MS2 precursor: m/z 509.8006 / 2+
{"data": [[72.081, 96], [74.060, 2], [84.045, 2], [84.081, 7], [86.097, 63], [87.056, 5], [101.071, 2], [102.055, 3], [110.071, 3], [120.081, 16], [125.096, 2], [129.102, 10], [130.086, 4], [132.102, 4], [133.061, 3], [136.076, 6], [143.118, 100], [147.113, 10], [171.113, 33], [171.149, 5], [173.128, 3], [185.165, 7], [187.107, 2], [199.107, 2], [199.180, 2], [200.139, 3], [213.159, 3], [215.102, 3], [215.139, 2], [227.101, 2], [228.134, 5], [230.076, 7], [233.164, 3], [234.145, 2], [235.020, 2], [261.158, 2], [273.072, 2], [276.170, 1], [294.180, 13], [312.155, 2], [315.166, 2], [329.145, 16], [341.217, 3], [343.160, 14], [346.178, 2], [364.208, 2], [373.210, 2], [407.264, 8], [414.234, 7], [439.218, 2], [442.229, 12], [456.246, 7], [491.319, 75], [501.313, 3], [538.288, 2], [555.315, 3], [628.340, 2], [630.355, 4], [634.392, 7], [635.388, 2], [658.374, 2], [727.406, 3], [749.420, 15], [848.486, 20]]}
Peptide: AVVDNLLFK (prob. 99%)
Modified residues: none; Molecular formula: C48H79N11O13; Theoretical neutral mass: 1017.5859 Da; Error: +0.8 ppm; Explained intensity: 74%; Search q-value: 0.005; Neutral mass: 1017.587 Da
What each peak is:
a2+: 143.12
imm(V): 72.08
imm(L/I): 86.10
b2+: 171.11
y7+: 848.49
imm(F): 120.08
int(VDN): 329.15
y6+: 749.42
int(DNL): 343.16
y2+: 294.18
int(VDNL): 442.23
y1-H2O+: 129.10
y1+: 147.11
y3+: 407.26
int(DN): 230.08
y5+: 634.39
imm(K-NH3): 84.08
int(DNLL): 456.25
imm(N): 87.06
int(NL): 228.13
y1-NH3+: 130.09
int(LF-CO): 233.16
int(NLL): 341.22
int(NL-CO): 200.14
int(VD): 215.10
int(VD-CO): 187.11
int(LF): 261.16
y2-H2O+: 276.17

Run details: Taxon: Homo sapiens. Sample details: material: kidney tumour tissue; clinical group: renal cell carcinoma; extract: HLA class I immunopeptides (W6/32 immunoprecipitation); fraction: 5. The spectra come from peptides that were not subjected to protease digestion. Note that the instrument was Q Exactive HF.